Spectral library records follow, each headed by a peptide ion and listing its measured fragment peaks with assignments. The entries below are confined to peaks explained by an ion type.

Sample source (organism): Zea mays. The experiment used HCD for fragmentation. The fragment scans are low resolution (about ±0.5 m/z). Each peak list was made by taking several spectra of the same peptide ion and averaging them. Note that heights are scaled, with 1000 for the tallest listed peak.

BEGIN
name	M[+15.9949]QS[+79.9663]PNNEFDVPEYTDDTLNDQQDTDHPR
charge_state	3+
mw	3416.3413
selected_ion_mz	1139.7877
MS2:
mz 1080.68; h 1000; id y(18)++
mz 272.18; h 614; id y(2)
mz 409.23; h 488; id y(3)
mz 443.15; h 274; id b(3)
mz 625.45; h 252; id y(5)
mz 868.44; h 242; id y(7)
mz 1225.64; h 241; id y(10)
mz 175.13; h 228; id y(1)
mz 996.56; h 206; id y(8)
mz 524.34; h 160; id y(4)
mz 1338.67; h 157; id y(11)
mz 740.38; h 147; id y(6)
mz 1187.67; h 145; id y(20)++
mz 259.09; h 145; id b(2)-NH3
mz 1111.53; h 143; id y(9)
mz 136.06; h 123; id imm Y
mz 556.22; h 120; id b(5)-H3PO4
mz 967.46; h 118; id y(16)++
mz 799.32; h 117; id b(7)-H3PO4
mz 1130.06; h 110; id y(19)++
mz 1112.52; h 109; id y(9) iso1
mz 1159.38; h 99; id b(9)
mz 835.60; h 99; id y(14)++
mz 410.23; h 96; id y(3) iso1
mz 258.12; h 95; id b(2)-H2O
mz 507.24; h 88; id y(4)-NH3
END
How sure: 0.99